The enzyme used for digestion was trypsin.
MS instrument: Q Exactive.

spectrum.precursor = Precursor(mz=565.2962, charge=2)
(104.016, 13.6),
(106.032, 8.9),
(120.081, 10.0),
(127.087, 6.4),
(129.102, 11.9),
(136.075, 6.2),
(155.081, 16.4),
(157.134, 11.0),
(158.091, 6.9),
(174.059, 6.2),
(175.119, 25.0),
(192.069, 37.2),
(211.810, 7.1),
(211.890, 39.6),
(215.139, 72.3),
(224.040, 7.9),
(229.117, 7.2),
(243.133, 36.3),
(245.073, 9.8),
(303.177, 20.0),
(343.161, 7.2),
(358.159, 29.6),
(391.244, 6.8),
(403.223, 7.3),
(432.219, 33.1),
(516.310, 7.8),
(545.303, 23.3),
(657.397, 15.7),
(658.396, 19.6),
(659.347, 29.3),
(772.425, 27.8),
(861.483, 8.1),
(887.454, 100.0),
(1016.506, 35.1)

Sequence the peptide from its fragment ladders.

Precursor m/z 565.2962, charge 2+, neutral mass 1128.578 Da.

Here is the y series, read from the C-terminus and starting from water plus a proton (19.018):
y1 175.119: +156.101 = R
y ion 303.177: +128.058 = a gap that fits Q, or A + G (order open)
y ion 432.219: +129.042 = E
y ion 545.303: +113.084 = L/I
y ion 659.347: +114.044 = N
y ion 772.425: +113.078 = L/I
y ion 887.454: +115.029 = D
y ion 1016.506: +129.052 = E
Gap from the last y ion to MH+: 113.08 = L/I

Start at 1.007 (a proton) and follow the b series from the N-terminus:
b2 243.133: +242.126 = a gap that fits E + L/I, or K + N (order open)
b3 358.159: +115.026 = D

That gives LEDLNLE<gap 128.058>R; these steps do not settle the rest. L is written for L/I.

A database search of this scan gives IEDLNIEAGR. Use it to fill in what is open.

AG weighs 128.059, for the gap of 128.058.
The peptide's calculated mass is 1128.578 Da.

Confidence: very high
Ion assignments: 887.45 is y8 | 215.14 is a2 | 243.13 is b2 | 1016.51 is y9 | 432.22 is y4 | 358.16 is b3 | 659.35 is y6 | 772.43 is y7 | 175.12 is y1 | 545.30 is y5 | 303.18 is y3 | 343.16 is internal-DLN | 229.12 is internal-DL | 158.09 is y1-NH3